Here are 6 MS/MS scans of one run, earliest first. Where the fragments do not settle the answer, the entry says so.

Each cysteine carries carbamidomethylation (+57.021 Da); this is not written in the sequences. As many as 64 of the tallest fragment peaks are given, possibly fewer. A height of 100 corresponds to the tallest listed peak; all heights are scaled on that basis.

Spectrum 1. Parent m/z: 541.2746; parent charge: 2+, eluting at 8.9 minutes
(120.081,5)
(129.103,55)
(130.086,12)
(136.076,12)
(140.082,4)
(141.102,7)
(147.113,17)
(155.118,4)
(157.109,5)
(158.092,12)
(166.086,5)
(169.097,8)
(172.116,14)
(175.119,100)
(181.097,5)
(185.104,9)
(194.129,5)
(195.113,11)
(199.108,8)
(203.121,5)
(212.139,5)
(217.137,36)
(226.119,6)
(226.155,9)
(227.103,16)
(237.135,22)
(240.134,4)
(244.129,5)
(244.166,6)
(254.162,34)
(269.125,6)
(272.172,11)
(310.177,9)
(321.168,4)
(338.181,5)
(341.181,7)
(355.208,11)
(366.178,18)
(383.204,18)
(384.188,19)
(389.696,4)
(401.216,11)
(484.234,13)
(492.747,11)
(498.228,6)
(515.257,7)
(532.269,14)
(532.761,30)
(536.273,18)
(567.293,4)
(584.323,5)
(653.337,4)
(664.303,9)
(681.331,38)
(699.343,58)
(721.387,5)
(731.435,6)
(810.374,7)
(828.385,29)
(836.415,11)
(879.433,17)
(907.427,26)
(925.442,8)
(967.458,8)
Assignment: PREPSNPER
Conf.: 99%
PTMs: none
Calculated monoisotopic mass: 1080.5312 Da
Precursor error: +3.2 ppm
Share of listed intensity explained: 62%
Ions assigned: 157.109 is y1-H2O, 158.092 is y1-NH3, 175.119 is y1, 199.108 is EP-CO internal, 227.103 is EP internal, 237.135 is b2-NH3, 254.162 is b2, 355.208 is a3, 366.178 is b3-NH3, 383.204 is b3, 384.188 is y3-NH3, 389.696 is b7++, 401.216 is y3, 484.234 is y8-NH3++, 492.747 is y8++, 498.228 is y4-NH3, 515.257 is y4, 532.269 is p-H2O++, 532.761 is p-NH3++, 567.293 is b5, 653.337 is a6, 664.303 is b6-NH3, 681.331 is b6, 699.343 is y6, 810.374 is y7-H2O, 828.385 is y7, 879.433 is a8, 907.427 is b8, 967.458 is y8-NH3

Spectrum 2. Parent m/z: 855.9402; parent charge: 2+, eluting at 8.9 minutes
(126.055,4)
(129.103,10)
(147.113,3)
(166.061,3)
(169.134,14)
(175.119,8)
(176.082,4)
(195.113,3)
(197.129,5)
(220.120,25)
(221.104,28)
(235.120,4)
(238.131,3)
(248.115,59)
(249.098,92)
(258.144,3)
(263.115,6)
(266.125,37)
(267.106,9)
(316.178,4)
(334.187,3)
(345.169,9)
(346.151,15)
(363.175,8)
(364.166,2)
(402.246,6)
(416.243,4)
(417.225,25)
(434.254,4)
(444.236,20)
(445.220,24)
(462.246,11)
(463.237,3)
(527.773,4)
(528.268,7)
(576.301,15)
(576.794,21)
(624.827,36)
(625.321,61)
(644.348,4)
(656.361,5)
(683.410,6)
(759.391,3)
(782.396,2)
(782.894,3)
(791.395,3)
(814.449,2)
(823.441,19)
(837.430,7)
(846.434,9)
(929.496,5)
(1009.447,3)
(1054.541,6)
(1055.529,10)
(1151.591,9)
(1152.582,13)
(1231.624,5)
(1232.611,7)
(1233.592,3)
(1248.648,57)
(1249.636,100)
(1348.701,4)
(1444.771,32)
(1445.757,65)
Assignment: QHPVPPPAQN[+0.9840]QNQVR
Conf.: 70%
Competing matches: QHPVPPPAQ[+0.9840]NQNQVR 10%; QHPVPPPAQNQN[+0.9840]QVR 10%
Ions assigned for the leading candidate: 169.134 is PV-CO internal, 175.119 is y1, 195.113 is PP internal, 197.129 is PV internal, 235.120 is HP internal, 238.131 is a2, 248.115 is b2-H2O, 249.098 is b2-NH3, 266.125 is b2, 334.187 is HPV internal, 345.169 is b3-H2O, 346.151 is b3-NH3, 363.175 is b3, 402.246 is y3, 434.254 is a4, 444.236 is b4-H2O, 445.220 is b4-NH3, 462.246 is b4, 528.268 is y9++, 576.794 is y10++, 625.321 is y11++, 644.348 is y5, 656.361 is b6, 1055.529 is y9, 1152.582 is y10, 1232.611 is y11-NH3, 1249.636 is y11, 1348.701 is y12, 1445.757 is y13

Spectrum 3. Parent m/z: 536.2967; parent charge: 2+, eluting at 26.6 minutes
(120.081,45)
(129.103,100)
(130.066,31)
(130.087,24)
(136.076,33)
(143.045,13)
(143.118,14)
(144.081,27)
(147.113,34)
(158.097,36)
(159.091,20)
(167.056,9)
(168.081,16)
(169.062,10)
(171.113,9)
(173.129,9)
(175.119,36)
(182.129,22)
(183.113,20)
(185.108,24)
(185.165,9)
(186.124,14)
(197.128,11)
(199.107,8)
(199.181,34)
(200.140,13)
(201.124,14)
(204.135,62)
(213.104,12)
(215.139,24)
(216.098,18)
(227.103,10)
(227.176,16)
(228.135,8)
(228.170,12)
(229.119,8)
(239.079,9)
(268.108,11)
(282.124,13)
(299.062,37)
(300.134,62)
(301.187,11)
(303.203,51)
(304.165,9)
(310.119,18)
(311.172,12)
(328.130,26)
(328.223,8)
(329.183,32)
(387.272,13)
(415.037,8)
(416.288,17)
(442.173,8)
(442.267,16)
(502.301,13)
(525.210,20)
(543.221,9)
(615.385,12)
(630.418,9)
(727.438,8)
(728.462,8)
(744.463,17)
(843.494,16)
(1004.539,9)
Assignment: [+26.0157]-DWNTLIVGK
Conf.: 85%
PTMs: an acetaldehyde adduct on the N-terminus
Calculated monoisotopic mass: 1070.5760 Da
Precursor error: +2.6 ppm
Share of listed intensity explained: 44%
Ions assigned: 129.103 is y1-H2O, 130.087 is y1-NH3, 147.113 is y1, 159.091 is immonium W, 186.124 is y2-H2O, 204.135 is y2, 300.134 is a2, 303.203 is y3, 310.119 is b2-H2O, 311.172 is NTL-H2O internal, 328.130 is b2, 328.223 is TLI internal, 329.183 is NTL internal, 416.288 is y4, 442.173 is b3, 442.267 is NTLI internal, 525.210 is b4-H2O, 543.221 is b4, 630.418 is y6, 727.438 is y7-NH3, 744.463 is y7

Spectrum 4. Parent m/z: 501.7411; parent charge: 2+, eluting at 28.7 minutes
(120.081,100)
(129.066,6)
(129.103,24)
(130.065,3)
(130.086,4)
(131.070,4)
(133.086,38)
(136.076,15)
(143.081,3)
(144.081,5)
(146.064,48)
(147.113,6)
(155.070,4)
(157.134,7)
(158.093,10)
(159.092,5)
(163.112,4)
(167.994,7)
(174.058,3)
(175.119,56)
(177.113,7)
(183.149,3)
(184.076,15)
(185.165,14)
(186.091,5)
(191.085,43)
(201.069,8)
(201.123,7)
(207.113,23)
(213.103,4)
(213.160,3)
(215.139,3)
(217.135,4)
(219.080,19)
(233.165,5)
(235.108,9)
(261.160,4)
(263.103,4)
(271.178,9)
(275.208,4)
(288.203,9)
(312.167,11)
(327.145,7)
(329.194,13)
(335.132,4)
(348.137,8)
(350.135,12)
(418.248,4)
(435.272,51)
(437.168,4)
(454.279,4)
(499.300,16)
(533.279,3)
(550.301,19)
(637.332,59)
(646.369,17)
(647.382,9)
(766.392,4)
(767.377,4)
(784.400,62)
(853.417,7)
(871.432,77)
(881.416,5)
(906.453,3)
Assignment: MSFSDFLR
Conf.: 99%
PTMs: none
Calculated monoisotopic mass: 1001.4641 Da
Precursor error: +3.6 ppm
Share of listed intensity explained: 64%
Ions assigned: 120.081 is immonium F, 158.093 is y1-NH3, 175.119 is y1, 191.085 is a2, 201.069 is b2-H2O, 207.113 is SF-CO internal, 219.080 is b2, 233.165 is FL-CO internal, 235.108 is SF internal, 261.160 is FL internal, 263.103 is DF internal, 271.178 is y2-NH3, 288.203 is y2, 348.137 is b3-H2O, 350.135 is FSD internal, 418.248 is y3-NH3, 435.272 is y3, 437.168 is SFSD internal, 550.301 is y4, 637.332 is y5, 766.392 is y6-H2O, 767.377 is y6-NH3, 784.400 is y6, 853.417 is y7-H2O, 871.432 is y7

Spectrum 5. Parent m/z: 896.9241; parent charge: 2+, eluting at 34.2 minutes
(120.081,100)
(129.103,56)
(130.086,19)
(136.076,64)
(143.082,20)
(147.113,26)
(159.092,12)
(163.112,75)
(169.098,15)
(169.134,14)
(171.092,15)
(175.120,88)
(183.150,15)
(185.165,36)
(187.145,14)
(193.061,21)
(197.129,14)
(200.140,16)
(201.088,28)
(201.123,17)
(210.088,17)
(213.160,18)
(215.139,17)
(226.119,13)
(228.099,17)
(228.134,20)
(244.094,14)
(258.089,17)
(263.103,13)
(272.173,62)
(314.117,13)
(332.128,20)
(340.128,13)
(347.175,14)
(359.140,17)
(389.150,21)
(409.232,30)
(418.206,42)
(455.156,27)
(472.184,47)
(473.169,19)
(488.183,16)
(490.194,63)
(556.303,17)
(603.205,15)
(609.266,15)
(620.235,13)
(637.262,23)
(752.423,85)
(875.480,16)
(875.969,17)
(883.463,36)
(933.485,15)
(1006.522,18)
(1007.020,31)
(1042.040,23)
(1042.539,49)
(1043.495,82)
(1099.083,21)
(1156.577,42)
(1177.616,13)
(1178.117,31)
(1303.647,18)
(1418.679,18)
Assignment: [+42.0106]-QGFDFLCMPVFHPR
Conf.: 55%
Ions assigned: 120.081 is immonium F, 143.082 is a1, 169.134 is PV-CO internal, 175.120 is y1, 197.129 is PV internal, 210.088 is b2-H2O, 228.099 is b2, 263.103 is FD internal, 272.173 is y2, 347.175 is a3, 409.232 is y3, 472.184 is b4-H2O, 473.169 is b4-NH3, 490.194 is b4, 556.303 is y4, 609.266 is a5, 620.235 is b5-NH3, 637.262 is b5, 752.423 is y6, 883.463 is y7, 1043.495 is y8, 1156.577 is y9, 1303.647 is y10, 1418.679 is y11

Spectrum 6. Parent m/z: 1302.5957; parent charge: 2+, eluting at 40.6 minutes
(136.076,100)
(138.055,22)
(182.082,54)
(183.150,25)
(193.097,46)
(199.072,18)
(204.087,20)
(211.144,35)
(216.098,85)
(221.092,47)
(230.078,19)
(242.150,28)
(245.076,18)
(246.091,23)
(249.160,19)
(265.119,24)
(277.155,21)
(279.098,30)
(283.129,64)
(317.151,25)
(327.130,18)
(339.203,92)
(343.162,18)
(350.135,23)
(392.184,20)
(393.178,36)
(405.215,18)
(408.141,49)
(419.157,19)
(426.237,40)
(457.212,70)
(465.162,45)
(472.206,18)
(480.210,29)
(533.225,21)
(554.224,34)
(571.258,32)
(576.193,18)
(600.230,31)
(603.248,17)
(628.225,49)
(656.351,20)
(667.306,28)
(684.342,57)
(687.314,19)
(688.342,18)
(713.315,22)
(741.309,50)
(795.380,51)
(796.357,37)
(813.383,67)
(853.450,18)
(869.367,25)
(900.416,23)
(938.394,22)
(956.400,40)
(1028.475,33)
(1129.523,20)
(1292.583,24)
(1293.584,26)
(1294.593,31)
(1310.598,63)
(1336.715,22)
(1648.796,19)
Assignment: GYEDYLQSPLQPLMDNLESQTY
Conf.: 90%
PTMs: none
Calculated monoisotopic mass: 2603.1737 Da
Precursor error: +1.2 ppm
Share of listed intensity explained: 59%
Ions assigned: 136.076 is immonium Y, 182.082 is y1, 193.097 is a2, 221.092 is b2, 265.119 is y2-H2O, 283.129 is y2, 339.203 is PLQ internal, 343.162 is DNL internal, 350.135 is b3, 392.184 is DYL internal, 393.178 is y3-H2O, 405.215 is YLQ internal, 408.141 is YED internal, 426.237 is LQSP internal, 457.212 is PLMD internal, 465.162 is b4, 472.206 is DNLE internal, 480.210 is y4-H2O, 571.258 is PLMDN internal, 600.230 is a5, 628.225 is b5, 684.342 is PLMDNL internal, 713.315 is a6, 741.309 is b6, 869.367 is b7, 938.394 is b8-H2O, 956.400 is b8, 1292.583 is y11-H2O, 1293.584 is p-H2O++, 1294.593 is b11, 1310.598 is y11, 1648.796 is y14

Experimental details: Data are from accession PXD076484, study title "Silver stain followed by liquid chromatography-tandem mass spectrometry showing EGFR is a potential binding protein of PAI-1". Source organism: Homo sapiens. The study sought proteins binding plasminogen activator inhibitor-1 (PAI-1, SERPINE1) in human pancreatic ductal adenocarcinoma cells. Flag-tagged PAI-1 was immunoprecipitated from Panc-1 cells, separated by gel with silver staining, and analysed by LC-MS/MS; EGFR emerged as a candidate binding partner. Anti-Flag affinity gel immunoprecipitation from Panc-1 lysates, Flag-peptide elution, gel electrophoresis with silver stain, LC-MS/MS on Q Exactive Plus. Recorded for this sample: strain: Panc-1; material: pancreatic ductal adenocarcinoma cells; treatment: pull-down with bait Flag-PAI-1; extract: anti-Flag immunoprecipitate. The peptides result from digestion with trypsin. Fragment spectra were generated by HCD and measured on Q Exactive Plus.